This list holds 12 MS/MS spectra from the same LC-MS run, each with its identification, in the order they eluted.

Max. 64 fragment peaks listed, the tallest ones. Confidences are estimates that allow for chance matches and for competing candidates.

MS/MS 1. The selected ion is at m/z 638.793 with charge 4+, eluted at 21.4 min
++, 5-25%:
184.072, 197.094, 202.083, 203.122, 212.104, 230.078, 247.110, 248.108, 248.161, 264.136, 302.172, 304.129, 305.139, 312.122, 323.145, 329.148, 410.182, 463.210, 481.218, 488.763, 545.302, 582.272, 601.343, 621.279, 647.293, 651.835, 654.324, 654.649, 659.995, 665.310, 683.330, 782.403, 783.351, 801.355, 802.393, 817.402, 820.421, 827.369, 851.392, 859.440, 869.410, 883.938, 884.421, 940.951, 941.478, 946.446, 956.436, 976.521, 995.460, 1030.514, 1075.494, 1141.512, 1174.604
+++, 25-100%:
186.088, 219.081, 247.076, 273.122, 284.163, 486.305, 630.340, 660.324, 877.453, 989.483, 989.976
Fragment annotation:
- 486.305: y4
- 817.402: y7
- 946.446: y8
- 1075.494: y9
- 651.835: y11^2+
- 802.393: y14^2+
- 883.938: y15^2+
- 940.951: y16^2+
- 989.483: y17^2+
- 659.995: y17^3+
- 247.076: b2
- 219.081: a2
- 851.392: p^3+
- 329.148: VND internal
- 660.324: y17^3+ M+1
- 989.976: y17^2+ M+1
Match: DMVNDPNYDSVKVEETDDPNKK
Match confidence: fairly confident
Molecular formula: C106H166N28O43S | Matched intensity: 38% | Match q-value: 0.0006

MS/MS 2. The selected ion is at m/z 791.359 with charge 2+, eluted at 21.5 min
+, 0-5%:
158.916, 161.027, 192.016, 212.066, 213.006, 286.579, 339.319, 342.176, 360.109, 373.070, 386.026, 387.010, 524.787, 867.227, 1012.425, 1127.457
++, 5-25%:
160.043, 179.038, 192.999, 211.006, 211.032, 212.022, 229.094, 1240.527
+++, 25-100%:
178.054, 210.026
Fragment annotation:
- 1012.425: y8
- 1127.457: y9
- 1240.527: y10
- 229.094: b2
- 342.176: b3
- 212.066: b2-NH3
Match: NNILDNNEDYETK
Match confidence: fairly confident
Molecular formula: C65H100N18O28 | Matched intensity: 10% | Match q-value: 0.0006

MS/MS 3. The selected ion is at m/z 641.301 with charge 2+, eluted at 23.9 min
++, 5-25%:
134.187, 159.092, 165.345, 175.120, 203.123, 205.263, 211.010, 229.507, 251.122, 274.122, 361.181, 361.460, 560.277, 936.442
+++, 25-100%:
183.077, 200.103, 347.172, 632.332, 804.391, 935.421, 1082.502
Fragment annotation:
- 175.120: y1
- 632.332: y6
- 804.391: y8
- 935.421: y9
- 1082.502: y10
- 200.103: b2
- 347.172: b3
- 183.077: b2-NH3
Match: AQFMGDSELAGR
Match confidence: fairly confident
Molecular formula: C53H84N16O19S | Matched intensity: 71% | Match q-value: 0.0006

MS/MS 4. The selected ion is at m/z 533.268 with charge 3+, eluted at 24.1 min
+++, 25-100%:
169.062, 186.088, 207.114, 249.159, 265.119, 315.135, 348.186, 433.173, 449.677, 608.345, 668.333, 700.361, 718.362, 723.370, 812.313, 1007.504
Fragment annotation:
- 608.345: y5
- 723.370: y6
- 1007.504: y9
- 186.088: b2
- 315.135: b3
- 169.062: b2-NH3
Match: ANEYIANVDGEFKK
Match confidence: fairly confident
Molecular formula: C71H108N18O24 | Matched intensity: 44% | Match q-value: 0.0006

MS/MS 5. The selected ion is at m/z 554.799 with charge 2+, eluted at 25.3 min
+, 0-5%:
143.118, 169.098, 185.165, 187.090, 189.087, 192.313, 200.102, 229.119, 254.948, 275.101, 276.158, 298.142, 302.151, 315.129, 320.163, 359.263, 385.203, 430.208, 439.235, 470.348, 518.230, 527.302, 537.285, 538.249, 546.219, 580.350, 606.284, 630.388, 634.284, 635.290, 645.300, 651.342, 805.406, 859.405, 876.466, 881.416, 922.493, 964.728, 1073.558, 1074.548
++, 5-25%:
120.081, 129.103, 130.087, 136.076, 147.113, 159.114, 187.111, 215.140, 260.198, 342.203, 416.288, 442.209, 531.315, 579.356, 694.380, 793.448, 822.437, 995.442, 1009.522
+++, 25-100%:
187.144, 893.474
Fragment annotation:
- 147.113: y1
- 359.263: y3
- 531.315: y5
- 630.388: y6
- 793.448: y7
- 922.493: y8
- 1009.522: y9
- 187.111: b2
- 129.103: y1-H2O
- 130.087: y1-NH3
- 169.098: b2-H2O
- 298.142: b3-H2O
- 159.114: a2
- 320.163: YVG internal
- 136.076: imm. Y
Match: VSEYVGDIVK
Match confidence: confident
Molecular formula: C50H81N11O17 | Matched intensity: 24% | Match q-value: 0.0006
Probably co-isolated: TIAQDYGVLK (2+), giving b2 215.140, y2 260.198, y4 416.288, y5 579.356, y6 694.380, y7 822.437, y8 893.474

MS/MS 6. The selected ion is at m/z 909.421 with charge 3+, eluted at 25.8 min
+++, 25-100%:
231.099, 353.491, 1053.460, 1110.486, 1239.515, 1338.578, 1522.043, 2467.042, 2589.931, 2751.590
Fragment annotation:
- 1053.460: y9
- 1110.486: y10
- 1239.515: y11
- 1338.578: y12
- 231.099: b2
- 2467.042: b22
Match: TETQEESLNKEVVEGC[+57.0215]STGMC[+57.0215]PLK
Match confidence: fairly confident
Molecular formula: C110H184N30O44S3 | Matched intensity: 66% | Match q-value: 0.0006

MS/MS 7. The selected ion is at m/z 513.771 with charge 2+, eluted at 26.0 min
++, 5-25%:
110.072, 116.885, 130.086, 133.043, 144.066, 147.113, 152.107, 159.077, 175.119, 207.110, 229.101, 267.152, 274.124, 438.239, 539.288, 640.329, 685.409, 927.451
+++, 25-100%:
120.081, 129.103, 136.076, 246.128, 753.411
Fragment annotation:
- 147.113: y1
- 438.239: y4
- 539.288: y5
- 640.329: y6
- 753.411: y7
- 274.124: b2
- 129.103: y1-H2O
- 130.086: y1-NH3
- 133.043: a1
- 246.128: a2
- 159.077: TG internal
- 120.081: imm. F
Match: C[+57.0215]ILTTGFSK
Match confidence: confident
Molecular formula: C45H75N11O14S | Matched intensity: 70% | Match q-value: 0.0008

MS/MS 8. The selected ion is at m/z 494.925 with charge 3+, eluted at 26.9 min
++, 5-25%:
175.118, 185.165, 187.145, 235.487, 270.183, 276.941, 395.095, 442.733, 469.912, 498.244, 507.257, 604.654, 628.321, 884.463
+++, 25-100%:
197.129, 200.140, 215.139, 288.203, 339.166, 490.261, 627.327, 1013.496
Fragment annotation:
- 175.118: y1
- 288.203: y2
- 490.261: y4
- 627.327: y5
- 884.463: y8
- 442.733: y8^2+
- 1013.496: y9
- 507.257: y9^2+
- 498.244: y9-H2O^2+
- 339.166: b3-H2O
- 215.139: a2
Match: ELNIEGSIHSDLR
Match confidence: confident
Molecular formula: C62H103N19O23 | Matched intensity: 66% | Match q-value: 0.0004

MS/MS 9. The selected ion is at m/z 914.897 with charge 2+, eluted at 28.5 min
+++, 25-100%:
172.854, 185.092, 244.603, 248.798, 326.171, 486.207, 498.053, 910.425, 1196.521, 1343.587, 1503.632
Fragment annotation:
- 910.425: y7
- 1196.521: y10
- 1343.587: y11
- 1503.632: y12
- 326.171: b3
- 486.207: b4
- 185.092: a2
Match: DPIC[+57.0215]FGNDYESINER
Match confidence: fairly confident
Molecular formula: C77H113N21O29S | Matched intensity: 78% | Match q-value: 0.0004

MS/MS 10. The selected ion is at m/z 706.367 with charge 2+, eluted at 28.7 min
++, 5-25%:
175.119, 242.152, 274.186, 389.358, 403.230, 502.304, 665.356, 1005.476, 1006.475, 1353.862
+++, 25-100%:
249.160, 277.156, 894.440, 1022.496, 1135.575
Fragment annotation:
- 175.119: y1
- 274.186: y2
- 403.230: y3
- 502.304: y4
- 665.356: y5
- 894.440: y7
- 1022.496: y8
- 1135.575: y9
- 277.156: b2
- 1005.476: y8-NH3
- 249.160: a2
- 242.152: LQ internal
- 1006.475: y8-NH3 M+1
Match: YILQNDYVEVR
Match confidence: confident
Molecular formula: C64H98N16O20 | Matched intensity: 95% | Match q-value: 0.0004

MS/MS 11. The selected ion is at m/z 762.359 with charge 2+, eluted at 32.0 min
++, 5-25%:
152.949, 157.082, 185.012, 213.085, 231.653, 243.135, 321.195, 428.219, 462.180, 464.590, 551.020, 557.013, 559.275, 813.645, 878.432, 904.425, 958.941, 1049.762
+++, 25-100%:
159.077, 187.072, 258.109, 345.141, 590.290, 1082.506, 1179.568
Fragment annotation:
- 878.432: y7
- 1179.568: y10
- 590.290: y10^2+
- 187.072: b2
- 258.109: b3
- 345.141: b4
- 159.077: a2
- 243.135: EL internal
- 462.180: PGFC[+57.0215] internal
Match: DAASPGFC[+57.0215]LSELEK
Match confidence: fairly confident
Molecular formula: C65H102N16O24S | Matched intensity: 65% | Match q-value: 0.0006

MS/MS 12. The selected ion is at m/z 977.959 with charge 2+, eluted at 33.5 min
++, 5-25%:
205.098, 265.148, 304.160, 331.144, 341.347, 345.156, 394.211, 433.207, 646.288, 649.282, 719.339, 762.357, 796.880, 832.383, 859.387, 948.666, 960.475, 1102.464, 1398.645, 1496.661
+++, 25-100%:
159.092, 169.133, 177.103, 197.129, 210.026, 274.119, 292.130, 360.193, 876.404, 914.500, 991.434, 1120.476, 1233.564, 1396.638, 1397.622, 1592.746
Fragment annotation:
- 304.160: y2
- 433.207: y3
- 649.282: y5
- 762.357: y6
- 876.404: y7
- 991.434: y8
- 1120.476: y9
- 1233.564: y10
- 1396.638: y11
- 1592.746: y13
- 796.880: y13^2+
- 832.383: y14^2+
- 205.098: b2
- 292.130: b3
- 859.387: y7-NH3
- 1102.464: y9-H2O
- 274.119: b3-H2O
- 345.156: b4-H2O
- 177.103: a2
- 169.133: PV-CO internal
- 197.129: PV internal
- 360.193: PVY internal
Match: GFSAPVYIEDNLTDEER
Match confidence: confident
Molecular formula: C85H127N21O32 | Matched intensity: 76% | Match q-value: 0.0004

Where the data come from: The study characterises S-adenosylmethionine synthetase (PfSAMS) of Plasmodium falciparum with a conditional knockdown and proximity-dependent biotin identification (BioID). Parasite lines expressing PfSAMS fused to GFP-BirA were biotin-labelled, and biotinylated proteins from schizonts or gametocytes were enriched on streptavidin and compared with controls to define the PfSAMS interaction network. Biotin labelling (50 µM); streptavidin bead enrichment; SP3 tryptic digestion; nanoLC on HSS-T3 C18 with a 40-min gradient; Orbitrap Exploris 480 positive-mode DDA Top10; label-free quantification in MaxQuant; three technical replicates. Sample conditions: organism: Plasmodium falciparum; strain: NF54; extract: streptavidin pull-down of biotinylated proteins; method: nanoLC-MS/MS Orbitrap Exploris 480 DDA positive mode. Digestion of the proteins employed trypsin. These are HCD spectra.